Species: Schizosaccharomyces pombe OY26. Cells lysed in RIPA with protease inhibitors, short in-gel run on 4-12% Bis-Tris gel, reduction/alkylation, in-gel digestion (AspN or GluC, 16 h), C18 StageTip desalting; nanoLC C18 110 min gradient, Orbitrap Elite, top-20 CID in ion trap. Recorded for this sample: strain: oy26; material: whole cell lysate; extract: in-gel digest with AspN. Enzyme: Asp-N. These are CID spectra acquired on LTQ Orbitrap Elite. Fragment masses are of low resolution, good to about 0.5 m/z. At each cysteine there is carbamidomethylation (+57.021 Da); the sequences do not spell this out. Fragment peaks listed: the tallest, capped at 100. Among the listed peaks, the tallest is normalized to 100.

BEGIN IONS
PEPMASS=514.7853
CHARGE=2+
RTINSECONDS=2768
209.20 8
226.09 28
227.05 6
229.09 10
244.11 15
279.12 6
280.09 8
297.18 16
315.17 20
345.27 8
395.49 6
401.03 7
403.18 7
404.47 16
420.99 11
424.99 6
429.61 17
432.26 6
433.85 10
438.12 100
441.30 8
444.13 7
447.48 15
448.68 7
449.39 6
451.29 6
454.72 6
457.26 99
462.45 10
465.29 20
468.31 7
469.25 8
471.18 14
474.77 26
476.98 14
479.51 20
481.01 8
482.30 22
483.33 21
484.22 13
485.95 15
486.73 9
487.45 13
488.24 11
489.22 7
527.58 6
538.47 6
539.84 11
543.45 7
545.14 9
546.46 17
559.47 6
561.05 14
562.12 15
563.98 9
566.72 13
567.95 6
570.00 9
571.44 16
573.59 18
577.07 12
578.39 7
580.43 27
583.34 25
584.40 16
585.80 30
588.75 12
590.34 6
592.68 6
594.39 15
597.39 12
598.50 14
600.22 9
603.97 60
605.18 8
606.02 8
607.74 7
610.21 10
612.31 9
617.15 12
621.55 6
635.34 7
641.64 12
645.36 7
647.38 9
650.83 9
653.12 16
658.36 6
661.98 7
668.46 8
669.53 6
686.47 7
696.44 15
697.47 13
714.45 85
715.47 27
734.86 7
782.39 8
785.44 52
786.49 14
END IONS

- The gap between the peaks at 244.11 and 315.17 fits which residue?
  The interval measures 71.06 and matches alanine (A), residue mass 71.04.

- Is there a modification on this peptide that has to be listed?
  No, none.

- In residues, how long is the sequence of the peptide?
  Residues: 9.

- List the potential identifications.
  #1 DKAPKIEEV 99%

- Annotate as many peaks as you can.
  y6 (714.45), y7 (785.44), y8++ (457.26), b2 (244.11), b3 (315.17), b7 (782.39), b2-H2O (226.09), b3-H2O (297.18), b6-H2O (635.34), y6 M+1 (715.47), y7 M+1 (786.49)

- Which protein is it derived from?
  Heat shock protein 90 homolog (swo1, P41887), residues 233 to 241.

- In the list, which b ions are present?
  b2, b3 and b7.

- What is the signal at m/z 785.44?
  Peak m/z 785.44 -> y7: the last 7 residues (APKIEEV), charge 1+.

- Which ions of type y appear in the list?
  y6, y7 and y8.